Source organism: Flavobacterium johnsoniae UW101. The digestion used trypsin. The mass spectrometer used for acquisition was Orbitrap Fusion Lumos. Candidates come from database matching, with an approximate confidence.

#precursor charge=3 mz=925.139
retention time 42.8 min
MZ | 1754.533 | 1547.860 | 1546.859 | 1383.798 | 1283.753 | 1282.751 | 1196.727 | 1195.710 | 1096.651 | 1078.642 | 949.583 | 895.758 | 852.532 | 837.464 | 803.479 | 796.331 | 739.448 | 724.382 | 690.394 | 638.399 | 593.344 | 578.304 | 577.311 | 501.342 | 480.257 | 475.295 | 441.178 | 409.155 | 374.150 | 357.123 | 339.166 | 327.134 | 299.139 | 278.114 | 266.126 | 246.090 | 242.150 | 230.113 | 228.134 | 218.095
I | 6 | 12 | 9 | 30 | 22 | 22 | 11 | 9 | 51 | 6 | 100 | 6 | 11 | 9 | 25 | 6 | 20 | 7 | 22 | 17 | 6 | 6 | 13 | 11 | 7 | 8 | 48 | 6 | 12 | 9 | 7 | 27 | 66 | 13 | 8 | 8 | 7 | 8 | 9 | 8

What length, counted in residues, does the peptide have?
Residues: 23.

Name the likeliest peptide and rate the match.
YYNMQLNATQYTSVFPLTHQLIK - 99%

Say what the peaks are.
218.10,int. NM-CO
228.13,int. LN
230.11,int. TQ
242.15,int. QL
246.09,int. NM
266.13,int. HQ
278.11,int. YN
299.14,a2
327.13,b2
374.15,int. NMQ
409.16,int. YNM
441.18,b3
475.30,y8^2+
480.26,int. LTHQ
501.34,y4
577.31,int. PLTHQ
638.40,y5
690.39,int. PLTHQL
739.45,y6
796.33,b6-NH3
852.53,y7
949.58,y8
1078.64,y9-H2O
1096.65,y9
1195.71,y10
1282.75,y11
1283.75,y11 isotope
1383.80,y12
1546.86,y13
1547.86,y13 isotope